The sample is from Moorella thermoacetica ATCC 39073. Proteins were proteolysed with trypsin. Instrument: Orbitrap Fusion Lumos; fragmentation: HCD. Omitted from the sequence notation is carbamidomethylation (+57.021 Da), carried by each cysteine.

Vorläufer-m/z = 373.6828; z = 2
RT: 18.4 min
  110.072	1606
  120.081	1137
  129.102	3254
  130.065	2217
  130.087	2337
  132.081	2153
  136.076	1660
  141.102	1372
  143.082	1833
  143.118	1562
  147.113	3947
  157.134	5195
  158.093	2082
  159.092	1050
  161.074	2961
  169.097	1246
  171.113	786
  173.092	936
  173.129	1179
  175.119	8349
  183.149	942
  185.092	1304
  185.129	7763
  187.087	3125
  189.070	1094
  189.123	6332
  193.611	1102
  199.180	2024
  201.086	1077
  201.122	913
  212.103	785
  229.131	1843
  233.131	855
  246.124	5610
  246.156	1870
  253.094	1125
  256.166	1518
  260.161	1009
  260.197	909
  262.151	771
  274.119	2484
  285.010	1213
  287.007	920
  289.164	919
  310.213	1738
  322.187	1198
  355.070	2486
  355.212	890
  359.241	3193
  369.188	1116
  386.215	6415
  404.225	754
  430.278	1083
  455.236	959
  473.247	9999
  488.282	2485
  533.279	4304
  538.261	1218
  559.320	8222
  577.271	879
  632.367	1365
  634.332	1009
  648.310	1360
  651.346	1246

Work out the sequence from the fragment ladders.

The precursor sits at m/z 373.6828 with charge 2+, so the neutral mass is 745.351 Da.

y ladder (C-terminus first), start = water + proton (19.018):
y1 175.119: +156.101 = R
y(n) 289.164: +114.045 = maybe N, or G + G
y(n) 386.215: +97.051 = P
y(n) 473.247: +87.032 = S
Delta mass, final y ion to intact peptide (MH+): 273.11 = tentatively C(+57.02) + L/I, or S + W, order unknown

Together the steps give <gap 273.11>SP<gap 114.045>R, with each open stretch written as its mass.

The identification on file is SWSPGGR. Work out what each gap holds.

SW accounts for the 273.11 gap (calc. 273.111).
GG accounts for the 114.045 gap (calc. 114.043).
Whole peptide: calculated 745.351 Da, measured 745.351.

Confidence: 0.90
Explained peaks: y1+ +R (175.12); y3+ +GG (289.16); y4+ +P (386.22); y4++ (193.61); y5+ +S (473.25); b2+ +SW (274.12); y1-NH3+ (158.09); y4-NH3+ (369.19); y5-H2O+ (455.24); a2+ (246.12); internal PGG (212.10); immonium W (159.09)